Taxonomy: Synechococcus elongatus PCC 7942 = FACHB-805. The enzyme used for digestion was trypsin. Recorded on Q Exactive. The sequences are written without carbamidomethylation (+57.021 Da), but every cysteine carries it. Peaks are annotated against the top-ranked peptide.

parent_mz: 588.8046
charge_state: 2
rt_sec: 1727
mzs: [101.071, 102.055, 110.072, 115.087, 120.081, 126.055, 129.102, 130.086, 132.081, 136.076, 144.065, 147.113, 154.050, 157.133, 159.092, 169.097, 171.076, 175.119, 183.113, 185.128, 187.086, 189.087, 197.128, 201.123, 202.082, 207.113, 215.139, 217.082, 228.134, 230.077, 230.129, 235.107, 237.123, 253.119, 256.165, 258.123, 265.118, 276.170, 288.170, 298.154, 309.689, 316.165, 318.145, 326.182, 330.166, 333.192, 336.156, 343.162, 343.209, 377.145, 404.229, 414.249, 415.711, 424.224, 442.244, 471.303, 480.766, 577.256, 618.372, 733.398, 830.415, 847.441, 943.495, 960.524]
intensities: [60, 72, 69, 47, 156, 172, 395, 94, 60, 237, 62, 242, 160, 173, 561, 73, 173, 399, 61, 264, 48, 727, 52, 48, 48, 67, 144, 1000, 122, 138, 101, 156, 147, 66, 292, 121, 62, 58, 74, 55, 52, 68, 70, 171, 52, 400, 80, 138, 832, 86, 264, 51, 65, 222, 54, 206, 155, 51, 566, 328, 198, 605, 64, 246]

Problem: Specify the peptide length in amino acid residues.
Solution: Peptide length = 10 residues.

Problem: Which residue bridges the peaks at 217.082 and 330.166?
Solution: The step is 113.084; leucine or isoleucine (L/I) has residue mass 113.084 and matches it.

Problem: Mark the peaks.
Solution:
imm. E 102.055
imm. F 120.081
int(PA) 169.097
y1+ 175.119
a2+ 189.087
int(ND-CO) 202.082
b2+ 217.082
int(IN) 228.134
int(ND) 230.077
int(FK) 276.170
y5++ 309.689
y3-NH3+ 326.182
b3+ 330.166
int(IND) 343.162
y3+ 343.209
int(NDF) 377.145
y7-NH3++ 415.711
y7++ 424.224
y4+ 471.303
y8++ 480.766
y5+ 618.372
y6+ 733.398
y7-NH3+ 830.415
y7+ 847.441
y8-NH3+ 943.495
y8+ 960.524

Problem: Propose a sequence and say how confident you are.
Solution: SEINDFKPAR
How sure: secure

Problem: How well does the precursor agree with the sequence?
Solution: A theoretical m/z of 588.8040 puts the error at +1.0 ppm.

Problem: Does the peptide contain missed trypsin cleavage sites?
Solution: No site was missed.